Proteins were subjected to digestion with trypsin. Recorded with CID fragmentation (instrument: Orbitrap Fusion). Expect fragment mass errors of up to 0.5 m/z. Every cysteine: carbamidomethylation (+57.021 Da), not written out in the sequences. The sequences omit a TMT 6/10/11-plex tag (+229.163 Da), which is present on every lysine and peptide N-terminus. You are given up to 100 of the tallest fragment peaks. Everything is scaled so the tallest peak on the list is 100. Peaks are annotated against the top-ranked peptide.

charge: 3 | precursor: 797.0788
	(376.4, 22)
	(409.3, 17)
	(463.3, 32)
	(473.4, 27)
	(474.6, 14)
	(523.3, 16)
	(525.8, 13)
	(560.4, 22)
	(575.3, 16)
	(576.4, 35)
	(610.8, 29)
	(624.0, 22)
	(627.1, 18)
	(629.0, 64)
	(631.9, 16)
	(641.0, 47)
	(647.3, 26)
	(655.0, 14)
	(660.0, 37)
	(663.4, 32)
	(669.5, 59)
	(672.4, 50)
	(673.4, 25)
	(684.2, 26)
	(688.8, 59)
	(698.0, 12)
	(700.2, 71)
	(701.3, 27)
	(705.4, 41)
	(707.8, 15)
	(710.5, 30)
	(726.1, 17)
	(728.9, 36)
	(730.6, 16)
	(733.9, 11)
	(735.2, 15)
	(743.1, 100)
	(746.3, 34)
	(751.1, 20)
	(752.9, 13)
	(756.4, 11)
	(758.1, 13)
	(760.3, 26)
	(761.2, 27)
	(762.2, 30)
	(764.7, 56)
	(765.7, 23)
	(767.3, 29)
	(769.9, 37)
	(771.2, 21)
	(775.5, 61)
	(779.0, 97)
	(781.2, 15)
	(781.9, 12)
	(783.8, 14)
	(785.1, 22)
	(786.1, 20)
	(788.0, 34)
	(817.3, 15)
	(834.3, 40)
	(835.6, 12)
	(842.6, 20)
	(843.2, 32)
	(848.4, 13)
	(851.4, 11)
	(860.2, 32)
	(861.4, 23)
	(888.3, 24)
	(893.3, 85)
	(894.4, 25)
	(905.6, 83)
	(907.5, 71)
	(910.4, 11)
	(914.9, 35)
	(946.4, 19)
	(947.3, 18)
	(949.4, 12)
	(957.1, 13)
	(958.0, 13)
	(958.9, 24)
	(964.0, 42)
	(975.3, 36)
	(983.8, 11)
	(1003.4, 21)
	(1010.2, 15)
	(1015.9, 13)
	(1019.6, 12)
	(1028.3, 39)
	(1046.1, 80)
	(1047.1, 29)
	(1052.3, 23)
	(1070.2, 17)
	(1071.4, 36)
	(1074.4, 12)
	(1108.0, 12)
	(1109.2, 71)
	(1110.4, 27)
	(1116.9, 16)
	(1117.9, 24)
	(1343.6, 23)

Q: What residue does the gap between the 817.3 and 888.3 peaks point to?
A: Subtraction gives 71.0, which matches the residue mass of alanine (A) (71.0).

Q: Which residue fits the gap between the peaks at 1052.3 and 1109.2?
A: Observed difference: 56.9. Matching residue: glycine (G). Residue mass: 57.0.

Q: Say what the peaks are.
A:
* 463.3 = y2
* 576.4 = y3
* 705.4 = y4
* 834.3 = y5
* 905.6 = y6
* 1052.3 = y7
* 1109.2 = y8
* 624.0 = y9^2
* 1343.6 = y10
* 672.4 = y10^2
* 707.8 = y11^2
* 1015.9 = y18^2
* 647.3 = b4
* 760.3 = b5
* 817.3 = b6
* 888.3 = b7
* 975.3 = b8
* 641.0 = b11^2
* 669.5 = b12^2
* 743.1 = b13^2
* 843.2 = b15^2
* 907.5 = b16^2
* 964.0 = b17^2
* 1110.4 = y8 isotope

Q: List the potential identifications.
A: EGACLGASAPHGFAEELSK, probability 0.99

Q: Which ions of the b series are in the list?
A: b4, b5, b6, b7, b8, b11, b12, b13, b15, b16 and b17.

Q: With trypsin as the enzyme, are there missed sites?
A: Count: 0.

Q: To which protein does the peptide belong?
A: Plexin-A3 (PLXNA3, P51805), residues 520 to 538.